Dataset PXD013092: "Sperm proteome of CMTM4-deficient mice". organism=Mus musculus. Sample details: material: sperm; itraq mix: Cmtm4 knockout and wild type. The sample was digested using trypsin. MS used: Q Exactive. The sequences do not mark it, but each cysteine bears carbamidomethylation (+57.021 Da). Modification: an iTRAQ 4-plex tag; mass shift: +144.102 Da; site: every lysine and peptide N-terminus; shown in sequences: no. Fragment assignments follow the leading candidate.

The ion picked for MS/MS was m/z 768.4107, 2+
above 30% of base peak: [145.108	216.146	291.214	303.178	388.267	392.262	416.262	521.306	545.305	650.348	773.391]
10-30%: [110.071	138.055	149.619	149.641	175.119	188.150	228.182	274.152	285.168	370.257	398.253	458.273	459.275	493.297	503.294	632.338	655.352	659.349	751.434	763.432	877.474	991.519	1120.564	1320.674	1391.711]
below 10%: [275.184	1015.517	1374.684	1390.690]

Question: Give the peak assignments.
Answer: 145.108 [intact tag], 188.150 [a1], 216.146 [b1], 275.184 [a2], 285.168 [b2-H2O], 291.214 [y1], 303.178 [b2], 388.267 [a3], 392.262 [y2], 398.253 [b3-H2O], 416.262 [b3], 503.294 [y3-H2O], 521.306 [y3], 545.305 [b4], 632.338 [y4-H2O], 650.348 [y4], 659.349 [b5], 763.432 [y5], 773.391 [b6], 877.474 [y6], 991.519 [y7], 1015.517 [b8], 1120.564 [y8], 1320.674 [y10]

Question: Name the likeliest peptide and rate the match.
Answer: ASLENNLEETK (99%)